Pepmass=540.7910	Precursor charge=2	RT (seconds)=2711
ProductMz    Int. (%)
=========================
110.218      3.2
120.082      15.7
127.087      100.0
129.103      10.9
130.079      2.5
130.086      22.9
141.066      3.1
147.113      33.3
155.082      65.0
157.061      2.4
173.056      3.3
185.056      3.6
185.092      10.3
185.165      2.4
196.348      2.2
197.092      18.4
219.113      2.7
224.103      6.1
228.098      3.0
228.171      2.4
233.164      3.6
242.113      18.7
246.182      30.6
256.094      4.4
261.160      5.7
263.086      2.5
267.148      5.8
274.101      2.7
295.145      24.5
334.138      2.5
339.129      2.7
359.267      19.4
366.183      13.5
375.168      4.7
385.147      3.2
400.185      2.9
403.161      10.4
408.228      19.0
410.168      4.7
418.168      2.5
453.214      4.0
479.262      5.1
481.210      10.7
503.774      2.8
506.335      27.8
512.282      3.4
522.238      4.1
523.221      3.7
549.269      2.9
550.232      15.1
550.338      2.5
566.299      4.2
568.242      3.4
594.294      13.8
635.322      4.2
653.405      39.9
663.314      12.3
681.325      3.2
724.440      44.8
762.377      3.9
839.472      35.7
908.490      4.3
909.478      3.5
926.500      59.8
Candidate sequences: {"GPSN(+0.98)AFFLVK": 0.99}
Theoretical neutral mass: 1079.5651 Da
Share of listed intensity explained: 80%
Protein: Transcriptional enhancer factor TEF-3 (TEAD4, Q15561)
Organism: Homo sapiens
Order not shown by the fragments: none
What each peak is:
120.082,Imm-F
127.087,a2
129.103,y1-18
130.086,y1-17
147.113,y1
155.082,b2
185.092,int PS
219.113,int AF
224.103,b3-18
228.171,y2-18
233.164,int FL-28
242.113,b3
246.182,y2
261.160,int FL
267.148,int FF-28
295.145,int FF
334.138,int N(+0.98)AF
339.129,b4-18
359.267,y3
366.183,int AFF
408.228,int FFL
410.168,b5-18
481.210,int N(+0.98)AFF
506.335,y4
512.282,y9^2
653.405,y5
724.440,y6
839.472,y7
908.490,y8-18
909.478,y8-17
926.500,y8

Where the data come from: The specimen is from Homo sapiens. Protease for the digest: trypsin. Ions fragmented via HCD.